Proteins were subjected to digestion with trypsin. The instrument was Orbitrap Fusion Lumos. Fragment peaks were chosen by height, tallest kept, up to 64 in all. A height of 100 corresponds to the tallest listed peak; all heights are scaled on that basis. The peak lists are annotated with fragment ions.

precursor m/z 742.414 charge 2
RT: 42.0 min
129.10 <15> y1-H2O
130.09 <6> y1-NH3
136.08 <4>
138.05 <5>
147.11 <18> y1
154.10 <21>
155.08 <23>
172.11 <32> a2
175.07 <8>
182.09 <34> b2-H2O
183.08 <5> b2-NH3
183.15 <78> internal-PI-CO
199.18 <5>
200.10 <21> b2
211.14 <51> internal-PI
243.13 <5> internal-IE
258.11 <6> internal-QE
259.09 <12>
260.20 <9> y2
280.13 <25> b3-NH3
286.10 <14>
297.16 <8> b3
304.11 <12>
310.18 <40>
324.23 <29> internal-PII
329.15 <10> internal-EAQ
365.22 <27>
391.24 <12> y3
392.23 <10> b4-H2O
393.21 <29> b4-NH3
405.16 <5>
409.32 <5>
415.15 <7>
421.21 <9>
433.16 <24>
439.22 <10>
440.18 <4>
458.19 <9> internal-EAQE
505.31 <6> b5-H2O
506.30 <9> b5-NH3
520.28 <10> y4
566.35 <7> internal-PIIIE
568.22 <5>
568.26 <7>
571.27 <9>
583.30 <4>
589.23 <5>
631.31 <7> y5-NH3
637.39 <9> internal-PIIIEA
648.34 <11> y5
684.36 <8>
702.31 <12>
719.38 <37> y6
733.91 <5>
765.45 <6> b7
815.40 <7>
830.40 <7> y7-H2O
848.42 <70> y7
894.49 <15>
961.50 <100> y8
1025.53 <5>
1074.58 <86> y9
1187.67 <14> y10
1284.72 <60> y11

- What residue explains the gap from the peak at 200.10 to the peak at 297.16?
  Gap of 97.06 observed, consistent with residue mass 97.05 for proline (P).

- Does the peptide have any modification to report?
  Modifications to report: none.

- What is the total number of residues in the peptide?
  Residues: 13.

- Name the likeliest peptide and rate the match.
    QAPIIIEAQEMLK	high, 99%

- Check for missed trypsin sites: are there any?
  No.

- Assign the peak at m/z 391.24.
  The peak at m/z 391.24 is assigned to y3, which represents the last 3 residues (MLK), charge 1+.

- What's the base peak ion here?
  Peak at m/z 961.50, assigned y8: the last 8 residues (IEAQEMLK), charge 1+.